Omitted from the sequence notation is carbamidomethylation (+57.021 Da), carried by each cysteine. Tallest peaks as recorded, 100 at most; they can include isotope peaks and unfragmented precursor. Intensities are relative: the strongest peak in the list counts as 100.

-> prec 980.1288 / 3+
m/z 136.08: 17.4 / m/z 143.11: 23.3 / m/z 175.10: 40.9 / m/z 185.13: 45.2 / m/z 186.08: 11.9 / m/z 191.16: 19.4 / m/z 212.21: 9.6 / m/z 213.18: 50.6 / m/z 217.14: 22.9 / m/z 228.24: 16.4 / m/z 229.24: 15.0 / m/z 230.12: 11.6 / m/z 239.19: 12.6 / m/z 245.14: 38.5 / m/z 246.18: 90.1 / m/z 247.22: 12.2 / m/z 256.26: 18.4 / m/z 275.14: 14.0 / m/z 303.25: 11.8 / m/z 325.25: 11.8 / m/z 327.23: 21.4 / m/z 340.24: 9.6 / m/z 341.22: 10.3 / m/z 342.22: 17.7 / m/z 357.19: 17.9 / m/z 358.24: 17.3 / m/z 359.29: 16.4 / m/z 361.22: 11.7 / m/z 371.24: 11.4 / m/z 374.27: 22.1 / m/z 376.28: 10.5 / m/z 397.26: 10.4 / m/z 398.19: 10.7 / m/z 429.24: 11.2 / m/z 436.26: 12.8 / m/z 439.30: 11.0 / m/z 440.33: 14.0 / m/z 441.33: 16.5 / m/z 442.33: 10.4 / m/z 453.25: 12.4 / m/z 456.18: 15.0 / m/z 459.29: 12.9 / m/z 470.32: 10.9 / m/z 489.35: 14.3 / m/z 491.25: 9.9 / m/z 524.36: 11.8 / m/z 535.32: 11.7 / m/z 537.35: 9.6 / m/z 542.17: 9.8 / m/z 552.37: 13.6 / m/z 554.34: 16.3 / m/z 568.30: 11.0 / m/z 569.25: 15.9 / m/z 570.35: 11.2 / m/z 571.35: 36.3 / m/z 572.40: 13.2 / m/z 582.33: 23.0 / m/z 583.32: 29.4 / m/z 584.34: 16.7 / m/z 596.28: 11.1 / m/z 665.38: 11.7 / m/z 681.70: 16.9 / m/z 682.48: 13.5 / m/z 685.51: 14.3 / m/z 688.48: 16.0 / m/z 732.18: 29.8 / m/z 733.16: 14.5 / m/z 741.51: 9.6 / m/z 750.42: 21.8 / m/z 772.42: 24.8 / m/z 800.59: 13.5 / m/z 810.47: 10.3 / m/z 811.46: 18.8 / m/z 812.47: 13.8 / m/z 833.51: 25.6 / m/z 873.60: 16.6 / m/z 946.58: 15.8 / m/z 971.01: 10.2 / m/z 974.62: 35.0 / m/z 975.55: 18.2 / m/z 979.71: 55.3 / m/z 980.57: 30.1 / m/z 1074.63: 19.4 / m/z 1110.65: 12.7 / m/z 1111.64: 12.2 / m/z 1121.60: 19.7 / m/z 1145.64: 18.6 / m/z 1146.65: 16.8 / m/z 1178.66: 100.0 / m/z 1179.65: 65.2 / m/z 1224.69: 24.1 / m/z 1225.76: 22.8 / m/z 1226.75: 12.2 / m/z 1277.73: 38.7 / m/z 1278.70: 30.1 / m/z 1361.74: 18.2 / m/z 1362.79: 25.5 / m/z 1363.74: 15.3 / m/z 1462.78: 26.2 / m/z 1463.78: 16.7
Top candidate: SMTGNCAALAALADEPGYAQINTEDAKR
P(correct): 90%
Not ruled out: none found
Formula: C121H196N36O45S2
Precursor error: +1.7 ppm
Backbone bonds with an ion: 11 of 27
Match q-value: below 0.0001
Protein match: Formate dehydrogenase H (fdhF, P07658)
Taxon: Escherichia coli
Neutral mass: 2937.365 Da
Residues whose order the peaks leave open: S1-N5, C6-E15, P16-Y18, T23-E24
Fragment annotation:
Imm-Y 136.08
y_1 175.10
a_2 191.16
y_4 2+ 245.14
b_5 2+ 246.18
y_2 303.25
y_3 374.27
y_4 489.35
b_5 491.25
y_7 833.51
y_8 946.58
y_9 1074.63
b_22 2+ 1110.65
y_10 1145.64
y_10 M+1 1146.65
y_23 2+ 1224.69
y_13 1462.78
y_13 M+1 1463.78

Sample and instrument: Organism(s): Escherichia coli. Clinical Escherichia coli and Klebsiella pneumoniae isolates were profiled by whole genome sequencing, broth microdilution susceptibility testing and shotgun proteomics to see which antimicrobial resistance proteins can be detected by LC-MS/MS and explain resistance to beta-lactams, aminoglycosides and fluoroquinolones. Protein abundances, including porins, were compared between resistant and susceptible isolates. Recorded for this sample: material: cell pellet; medium: Mueller-Hinton II broth; time: overnight culture. Proteolytic enzyme: trypsin. Measured on Orbitrap Fusion Lumos (HCD). Fragments were measured at unit resolution, so match them within 0.5 m/z.